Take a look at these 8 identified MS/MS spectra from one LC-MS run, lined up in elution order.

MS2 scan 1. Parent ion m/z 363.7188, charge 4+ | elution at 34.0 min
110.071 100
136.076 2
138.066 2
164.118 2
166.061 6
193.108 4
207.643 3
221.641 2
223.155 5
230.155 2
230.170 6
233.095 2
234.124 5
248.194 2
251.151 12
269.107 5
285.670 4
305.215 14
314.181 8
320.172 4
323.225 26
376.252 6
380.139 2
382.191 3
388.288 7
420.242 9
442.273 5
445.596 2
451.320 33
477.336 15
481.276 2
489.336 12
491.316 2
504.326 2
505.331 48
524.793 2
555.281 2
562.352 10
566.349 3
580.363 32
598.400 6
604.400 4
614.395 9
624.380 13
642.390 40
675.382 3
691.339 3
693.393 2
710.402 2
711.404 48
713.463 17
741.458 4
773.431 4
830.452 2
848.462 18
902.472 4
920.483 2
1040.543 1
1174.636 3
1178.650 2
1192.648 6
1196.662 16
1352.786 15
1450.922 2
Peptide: (tmtpro)-VSLHMEK(tmtpro)
Probability correct: 99%
Backbone bonds with an ion: 6 of 6
Taxon: Rattus norvegicus
Matched peaks:
110.071 100 immonium H
136.076 2 n/a
138.066 2 n/a
164.118 2 n/a
166.061 6 n/a
193.108 4 n/a
207.643 3 n/a
221.641 2 n/a
223.155 5 internal-LH-28
230.155 2 n/a
230.170 6 n/a
233.095 2 n/a
234.124 5 n/a
248.194 2 n/a
251.151 12 internal-LH
269.107 5 internal-HM
285.670 4 n/a
305.215 14 tag ion
314.181 8 n/a
320.172 4 n/a
323.225 26 n/a
376.252 6 n/a
380.139 2 n/a
382.191 3 internal-LHM
388.288 7 n/a
420.242 9 n/a
442.273 5 n/a
445.596 2 n/a
451.320 33 y1
477.336 15 n/a
481.276 2 y5^2+
489.336 12 n/a
491.316 2 b2
504.326 2 n/a
505.331 48 n/a
524.793 2 y6^2+
555.281 2 n/a
562.352 10 y2-18
566.349 3 n/a
580.363 32 y2
598.400 6 n/a
604.400 4 b3
614.395 9 n/a
624.380 13 n/a
642.390 40 n/a
675.382 3 n/a
691.339 3 n/a
693.393 2 y3-18
710.402 2 n/a
711.404 48 y3
713.463 17 a4
741.458 4 b4
773.431 4 n/a
830.452 2 y4-18
848.462 18 y4
902.472 4 n/a
920.483 2 n/a
1040.543 1 n/a
1174.636 3 n/a
1178.650 2 n/a
1192.648 6 n/a
1196.662 16 n/a
1352.786 15 n/a
1450.922 2 n/a

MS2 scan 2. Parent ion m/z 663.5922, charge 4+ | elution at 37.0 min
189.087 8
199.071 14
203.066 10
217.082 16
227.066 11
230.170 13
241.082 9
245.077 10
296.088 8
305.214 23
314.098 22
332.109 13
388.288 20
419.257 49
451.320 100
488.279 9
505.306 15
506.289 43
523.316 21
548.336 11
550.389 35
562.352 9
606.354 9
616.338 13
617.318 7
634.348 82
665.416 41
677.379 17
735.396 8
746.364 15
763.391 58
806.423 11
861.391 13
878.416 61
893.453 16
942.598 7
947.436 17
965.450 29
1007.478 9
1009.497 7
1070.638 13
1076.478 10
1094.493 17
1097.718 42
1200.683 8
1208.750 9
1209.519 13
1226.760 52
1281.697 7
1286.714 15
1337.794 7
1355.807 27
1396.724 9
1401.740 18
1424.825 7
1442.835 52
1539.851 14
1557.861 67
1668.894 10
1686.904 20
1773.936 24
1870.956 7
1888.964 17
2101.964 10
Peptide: (tmtpro)-NSQEDSEDSEEK(tmtpro)DVK(tmtpro)
Probability correct: 99%
Backbone bonds with an ion: 14 of 14
Matched peaks:
189.087 8 internal-SE-28
199.071 14 internal-SE-18
203.066 10 internal-DS
217.082 16 internal-SE
227.066 11 internal-ED-18
230.170 13 n/a
241.082 9 n/a
245.077 10 internal-ED
296.088 8 n/a
305.214 23 tag ion
314.098 22 internal-EDS-18
332.109 13 internal-EDS
388.288 20 n/a
419.257 49 b1
451.320 100 y1
488.279 9 b2-18
505.306 15 n/a
506.289 43 b2
523.316 21 n/a
548.336 11 internal-K(tmtpro)D
550.389 35 y2
562.352 9 internal-EK(tmtpro)
606.354 9 a3
616.338 13 b3-18
617.318 7 b3-17
634.348 82 b3
665.416 41 y3
677.379 17 internal-EK(tmtpro)D
735.396 8 a4
746.364 15 b4-17
763.391 58 b4
806.423 11 internal-EEK(tmtpro)D
861.391 13 b5-17
878.416 61 b5
893.453 16 n/a
942.598 7 n/a
947.436 17 b6-18
965.450 29 b6
1007.478 9 n/a
1009.497 7 n/a
1070.638 13 n/a
1076.478 10 b7-18
1094.493 17 b7
1097.718 42 y4
1200.683 8 n/a
1208.750 9 y5-18
1209.519 13 b8
1226.760 52 y5
1281.697 7 n/a
1286.714 15 n/a
1337.794 7 y6-18
1355.807 27 y6
1396.724 9 n/a
1401.740 18 n/a
1424.825 7 y7-18
1442.835 52 y7
1539.851 14 y8-18
1557.861 67 y8
1668.894 10 y9-18
1686.904 20 y9
1773.936 24 y10
1870.956 7 y11-18
1888.964 17 y11
2101.964 10 b13

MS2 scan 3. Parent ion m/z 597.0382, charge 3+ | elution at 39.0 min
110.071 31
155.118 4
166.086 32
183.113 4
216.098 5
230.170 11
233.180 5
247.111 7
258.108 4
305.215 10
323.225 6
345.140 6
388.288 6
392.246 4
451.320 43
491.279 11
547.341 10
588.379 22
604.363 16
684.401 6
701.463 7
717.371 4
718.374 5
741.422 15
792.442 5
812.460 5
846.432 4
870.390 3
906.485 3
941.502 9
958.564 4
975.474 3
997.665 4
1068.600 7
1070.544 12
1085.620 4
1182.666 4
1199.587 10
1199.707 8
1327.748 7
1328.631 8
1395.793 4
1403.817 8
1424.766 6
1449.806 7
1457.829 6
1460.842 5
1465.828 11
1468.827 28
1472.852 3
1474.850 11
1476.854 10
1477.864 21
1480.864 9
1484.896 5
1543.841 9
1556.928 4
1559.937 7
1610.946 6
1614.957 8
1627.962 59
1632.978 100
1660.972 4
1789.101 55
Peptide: (tmtpro)-SASLENK(tmtpro)K(tmtpro)
Probability correct: 90%
Backbone bonds with an ion: 4 of 7
Taxon: Rattus norvegicus
Matched peaks:
110.071 31 n/a
155.118 4 n/a
166.086 32 n/a
183.113 4 n/a
216.098 5 n/a
230.170 11 n/a
233.180 5 n/a
247.111 7 n/a
258.108 4 n/a
305.215 10 tag ion
323.225 6 n/a
345.140 6 n/a
388.288 6 n/a
392.246 4 b1
451.320 43 y1
491.279 11 n/a
547.341 10 n/a
588.379 22 n/a
604.363 16 n/a
684.401 6 n/a
701.463 7 n/a
717.371 4 n/a
718.374 5 n/a
741.422 15 n/a
792.442 5 b5
812.460 5 n/a
846.432 4 n/a
870.390 3 n/a
906.485 3 b6
941.502 9 n/a
958.564 4 n/a
975.474 3 n/a
997.665 4 y3
1068.600 7 n/a
1070.544 12 n/a
1085.620 4 n/a
1182.666 4 n/a
1199.587 10 n/a
1199.707 8 n/a
1327.748 7 n/a
1328.631 8 n/a
1395.793 4 n/a
1403.817 8 n/a
1424.766 6 n/a
1449.806 7 n/a
1457.829 6 n/a
1460.842 5 n/a
1465.828 11 n/a
1468.827 28 n/a
1472.852 3 n/a
1474.850 11 n/a
1476.854 10 n/a
1477.864 21 n/a
1480.864 9 n/a
1484.896 5 n/a
1543.841 9 n/a
1556.928 4 n/a
1559.937 7 n/a
1610.946 6 n/a
1614.957 8 n/a
1627.962 59 n/a
1632.978 100 n/a
1660.972 4 n/a
1789.101 55 precursor

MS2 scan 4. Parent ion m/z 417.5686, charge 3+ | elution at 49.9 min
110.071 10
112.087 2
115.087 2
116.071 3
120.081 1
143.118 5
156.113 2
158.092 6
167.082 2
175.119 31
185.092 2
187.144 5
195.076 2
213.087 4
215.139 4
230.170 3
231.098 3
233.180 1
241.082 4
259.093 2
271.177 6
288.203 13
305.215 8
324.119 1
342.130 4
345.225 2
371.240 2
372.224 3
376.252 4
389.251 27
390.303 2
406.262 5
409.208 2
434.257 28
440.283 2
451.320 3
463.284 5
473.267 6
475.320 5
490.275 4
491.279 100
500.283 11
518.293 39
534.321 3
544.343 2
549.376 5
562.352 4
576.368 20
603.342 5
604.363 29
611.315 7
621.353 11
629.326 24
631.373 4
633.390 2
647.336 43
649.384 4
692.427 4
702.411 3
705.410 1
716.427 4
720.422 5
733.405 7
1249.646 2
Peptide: (tmtpro)-EGLEETLR
Probability correct: 99%
Backbone bonds with an ion: 7 of 7
Taxon: Rattus norvegicus
Matched peaks:
110.071 10 n/a
112.087 2 immonium R-17
115.087 2 n/a
116.071 3 n/a
120.081 1 n/a
143.118 5 n/a
156.113 2 n/a
158.092 6 y1-17
167.082 2 n/a
175.119 31 y1
185.092 2 n/a
187.144 5 internal-TL-28
195.076 2 n/a
213.087 4 internal-ET-18
215.139 4 internal-TL
230.170 3 n/a
231.098 3 internal-ET
233.180 1 n/a
241.082 4 internal-EE-18
259.093 2 internal-EE
271.177 6 y2-17
288.203 13 y2
305.215 8 tag ion
324.119 1 n/a
342.130 4 n/a
345.225 2 n/a
371.240 2 y3-18
372.224 3 y3-17
376.252 4 n/a
389.251 27 y3
390.303 2 n/a
406.262 5 a1
409.208 2 n/a
434.257 28 b1
440.283 2 n/a
451.320 3 n/a
463.284 5 a2
473.267 6 b2-18
475.320 5 n/a
490.275 4 n/a
491.279 100 b2
500.283 11 y4-18
518.293 39 y4
534.321 3 n/a
544.343 2 n/a
549.376 5 n/a
562.352 4 n/a
576.368 20 a3
603.342 5 n/a
604.363 29 b3
611.315 7 n/a
621.353 11 n/a
629.326 24 y5-18
631.373 4 n/a
633.390 2 n/a
647.336 43 y5
649.384 4 n/a
692.427 4 n/a
702.411 3 n/a
705.410 1 a4
716.427 4 n/a
720.422 5 n/a
733.405 7 b4
1249.646 2 n/a

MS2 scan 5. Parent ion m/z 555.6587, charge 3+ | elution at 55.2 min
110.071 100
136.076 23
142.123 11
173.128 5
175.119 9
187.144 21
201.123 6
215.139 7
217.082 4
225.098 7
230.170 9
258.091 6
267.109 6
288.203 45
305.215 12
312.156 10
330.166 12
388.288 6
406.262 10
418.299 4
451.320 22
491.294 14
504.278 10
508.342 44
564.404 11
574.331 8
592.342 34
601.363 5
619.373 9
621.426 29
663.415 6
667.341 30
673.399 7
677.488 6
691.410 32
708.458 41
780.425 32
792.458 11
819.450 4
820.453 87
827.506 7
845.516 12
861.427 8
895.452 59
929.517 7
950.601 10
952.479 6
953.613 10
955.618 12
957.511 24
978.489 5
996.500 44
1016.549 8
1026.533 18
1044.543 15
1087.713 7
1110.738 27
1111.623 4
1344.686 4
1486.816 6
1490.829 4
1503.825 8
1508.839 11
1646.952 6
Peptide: (tmtpro)-WTVEHSLGK(tmtpro)
Probability correct: 99%
Backbone bonds with an ion: 8 of 8
Taxon: Rattus norvegicus
Matched peaks:
110.071 100 immonium H
136.076 23 n/a
142.123 11 n/a
173.128 5 internal-TV-28
175.119 9 n/a
187.144 21 n/a
201.123 6 internal-TV
215.139 7 n/a
217.082 4 n/a
225.098 7 internal-HS
230.170 9 n/a
258.091 6 n/a
267.109 6 internal-EH
288.203 45 n/a
305.215 12 tag ion
312.156 10 internal-TVE-18
330.166 12 internal-TVE
388.288 6 n/a
406.262 10 n/a
418.299 4 n/a
451.320 22 y1
491.294 14 b1
504.278 10 n/a
508.342 44 y2
564.404 11 n/a
574.331 8 b2-18
592.342 34 b2
601.363 5 n/a
619.373 9 n/a
621.426 29 y3
663.415 6 a3
667.341 30 n/a
673.399 7 b3-18
677.488 6 n/a
691.410 32 b3
708.458 41 y4
780.425 32 n/a
792.458 11 a4
819.450 4 n/a
820.453 87 b4
827.506 7 y5-18
845.516 12 y5
861.427 8 n/a
895.452 59 n/a
929.517 7 a5
950.601 10 n/a
952.479 6 n/a
953.613 10 n/a
955.618 12 n/a
957.511 24 b5
978.489 5 n/a
996.500 44 n/a
1016.549 8 a6
1026.533 18 b6-18
1044.543 15 b6
1087.713 7 n/a
1110.738 27 n/a
1111.623 4 n/a
1344.686 4 n/a
1486.816 6 n/a
1490.829 4 n/a
1503.825 8 n/a
1508.839 11 n/a
1646.952 6 n/a

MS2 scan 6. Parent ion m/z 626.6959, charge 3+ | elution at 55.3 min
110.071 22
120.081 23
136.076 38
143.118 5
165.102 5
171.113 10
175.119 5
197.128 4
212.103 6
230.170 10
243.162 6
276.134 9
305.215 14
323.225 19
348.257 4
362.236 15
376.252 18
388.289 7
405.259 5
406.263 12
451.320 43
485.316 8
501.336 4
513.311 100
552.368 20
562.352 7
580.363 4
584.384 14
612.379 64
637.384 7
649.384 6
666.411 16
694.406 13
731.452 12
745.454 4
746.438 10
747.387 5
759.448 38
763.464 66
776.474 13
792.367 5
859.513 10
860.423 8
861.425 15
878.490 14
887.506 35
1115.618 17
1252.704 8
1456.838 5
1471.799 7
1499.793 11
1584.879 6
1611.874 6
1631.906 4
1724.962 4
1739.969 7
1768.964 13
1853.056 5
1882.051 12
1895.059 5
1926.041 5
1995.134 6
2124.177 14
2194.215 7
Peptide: (tmtpro)-AHVFQIDPNTK(tmtpro)
Probability correct: 99%
Backbone bonds with an ion: 10 of 10
Taxon: Rattus norvegicus
Matched peaks:
110.071 22 immonium H
120.081 23 immonium F
136.076 38 n/a
143.118 5 n/a
165.102 5 n/a
171.113 10 n/a
175.119 5 n/a
197.128 4 n/a
212.103 6 internal-PN
230.170 10 n/a
243.162 6 n/a
276.134 9 internal-FQ
305.215 14 tag ion
323.225 19 n/a
348.257 4 a1
362.236 15 n/a
376.252 18 b1
388.289 7 n/a
405.259 5 n/a
406.263 12 n/a
451.320 43 y1
485.316 8 a2
501.336 4 n/a
513.311 100 b2
552.368 20 y2
562.352 7 n/a
580.363 4 n/a
584.384 14 a3
612.379 64 b3
637.384 7 n/a
649.384 6 y3-17
666.411 16 y3
694.406 13 n/a
731.452 12 a4
745.454 4 y4-18
746.438 10 y4-17
747.387 5 n/a
759.448 38 b4
763.464 66 y4
776.474 13 n/a
792.367 5 n/a
859.513 10 a5
860.423 8 n/a
861.425 15 n/a
878.490 14 y5
887.506 35 b5
1115.618 17 b7
1252.704 8 n/a
1456.838 5 n/a
1471.799 7 n/a
1499.793 11 n/a
1584.879 6 n/a
1611.874 6 n/a
1631.906 4 n/a
1724.962 4 n/a
1739.969 7 n/a
1768.964 13 n/a
1853.056 5 n/a
1882.051 12 n/a
1895.059 5 n/a
1926.041 5 n/a
1995.134 6 n/a
2124.177 14 n/a
2194.215 7 n/a

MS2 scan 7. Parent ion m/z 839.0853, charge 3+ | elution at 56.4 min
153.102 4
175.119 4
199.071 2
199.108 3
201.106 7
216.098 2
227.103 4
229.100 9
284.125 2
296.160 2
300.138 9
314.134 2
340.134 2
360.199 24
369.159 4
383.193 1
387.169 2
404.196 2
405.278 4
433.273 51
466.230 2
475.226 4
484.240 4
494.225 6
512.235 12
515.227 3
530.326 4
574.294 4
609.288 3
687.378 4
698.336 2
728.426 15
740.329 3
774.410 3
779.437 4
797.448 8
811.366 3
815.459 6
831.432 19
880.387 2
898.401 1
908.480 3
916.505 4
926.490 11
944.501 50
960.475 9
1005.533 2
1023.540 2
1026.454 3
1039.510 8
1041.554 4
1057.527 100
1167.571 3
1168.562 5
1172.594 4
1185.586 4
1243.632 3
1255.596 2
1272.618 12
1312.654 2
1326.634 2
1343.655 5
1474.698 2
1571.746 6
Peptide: (tmtpro)-QPPTSEPMASQPEGSLVDGQR
Probability correct: 99%
Backbone bonds with an ion: 18 of 20
Taxon: Rattus norvegicus
Matched peaks:
153.102 4 n/a
175.119 4 y1
199.071 2 n/a
199.108 3 internal-PT
201.106 7 internal-PM-28
216.098 2 internal-SQ
227.103 4 internal-EP
229.100 9 internal-PM
284.125 2 internal-PEG
296.160 2 internal-PPT
300.138 9 internal-PMA
314.134 2 internal-SEP
340.134 2 n/a
360.199 24 y3
369.159 4 n/a
383.193 1 internal-PPTS
387.169 2 internal-PMAS
404.196 2 n/a
405.278 4 a1
433.273 51 b1
466.230 2 n/a
475.226 4 y4
484.240 4 internal-PEGSL
494.225 6 n/a
512.235 12 internal-PPTSE
515.227 3 internal-PMASQ
530.326 4 b2
574.294 4 y5
609.288 3 internal-PPTSEP
687.378 4 y6
698.336 2 n/a
728.426 15 b4
740.329 3 n/a
774.410 3 y7
779.437 4 n/a
797.448 8 b5-18
811.366 3 n/a
815.459 6 b5
831.432 19 y8
880.387 2 n/a
898.401 1 n/a
908.480 3 n/a
916.505 4 a6
926.490 11 b6-18
944.501 50 b6
960.475 9 y9
1005.533 2 n/a
1023.540 2 b7-18
1026.454 3 n/a
1039.510 8 y10-18
1041.554 4 b7
1057.527 100 y10
1167.571 3 y11-18
1168.562 5 y11-17
1172.594 4 b8
1185.586 4 y11
1243.632 3 b9
1255.596 2 y12-17
1272.618 12 y12
1312.654 2 b10-18
1326.634 2 y13-17
1343.655 5 y13
1474.698 2 y14
1571.746 6 y15

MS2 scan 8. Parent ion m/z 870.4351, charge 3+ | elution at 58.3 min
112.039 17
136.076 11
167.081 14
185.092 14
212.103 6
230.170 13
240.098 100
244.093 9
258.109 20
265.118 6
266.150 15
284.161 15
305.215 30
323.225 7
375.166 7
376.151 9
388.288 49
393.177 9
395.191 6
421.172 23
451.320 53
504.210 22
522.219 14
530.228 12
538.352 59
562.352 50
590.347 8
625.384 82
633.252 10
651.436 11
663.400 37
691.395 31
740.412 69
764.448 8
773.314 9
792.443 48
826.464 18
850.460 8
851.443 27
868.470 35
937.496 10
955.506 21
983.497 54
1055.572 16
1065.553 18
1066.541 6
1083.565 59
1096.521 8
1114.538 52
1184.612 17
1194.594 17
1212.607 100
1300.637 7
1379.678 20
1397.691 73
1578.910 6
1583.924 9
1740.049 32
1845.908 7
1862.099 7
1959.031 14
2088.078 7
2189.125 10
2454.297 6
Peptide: (ac)-SQYTEK(tmtpro)EPSVMDQDSSK(tmtpro)
Probability correct: 99%
Backbone bonds with an ion: 14 of 16
Taxon: Rattus norvegicus
Matched peaks:
112.039 17 n/a
136.076 11 immonium Y
167.081 14 internal-PS-18
185.092 14 internal-PS
212.103 6 n/a
230.170 13 n/a
240.098 100 b2-18
244.093 9 internal-DQ
258.109 20 b2
265.118 6 internal-YT
266.150 15 internal-PSV-18
284.161 15 internal-PSV
305.215 30 tag ion
323.225 7 n/a
375.166 7 n/a
376.151 9 n/a
388.288 49 n/a
393.177 9 a3
395.191 6 n/a
421.172 23 b3
451.320 53 y1
504.210 22 b4-18
522.219 14 b4
530.228 12 internal-PSVMD
538.352 59 y2
562.352 50 internal-EK(tmtpro)
590.347 8 n/a
625.384 82 y3
633.252 10 b5-18
651.436 11 n/a
663.400 37 internal-TEK(tmtpro)
691.395 31 internal-EK(tmtpro)E
740.412 69 y4
764.448 8 n/a
773.314 9 n/a
792.443 48 internal-TEK(tmtpro)E
826.464 18 internal-YTEK(tmtpro)
850.460 8 y5-18
851.443 27 y5-17
868.470 35 y5
937.496 10 n/a
955.506 21 n/a
983.497 54 y6
1055.572 16 a6
1065.553 18 b6-18
1066.541 6 b6-17
1083.565 59 b6
1096.521 8 y7-18
1114.538 52 y7
1184.612 17 a7
1194.594 17 b7-18
1212.607 100 b7
1300.637 7 y9
1379.678 20 b9-17
1397.691 73 y10
1578.910 6 n/a
1583.924 9 n/a
1740.049 32 n/a
1845.908 7 n/a
1862.099 7 n/a
1959.031 14 y12
2088.078 7 y13
2189.125 10 y14
2454.297 6 n/a

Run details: The sample derives from Rattus norvegicus. Sample conditions: material: hippocampus; time: young adult (8 weeks old at start); tmt mix: ethanol gavage and water gavage rats; fraction: 11. Protein digestion was performed with trypsin. The mass spectrometer used for acquisition was Q Exactive HF.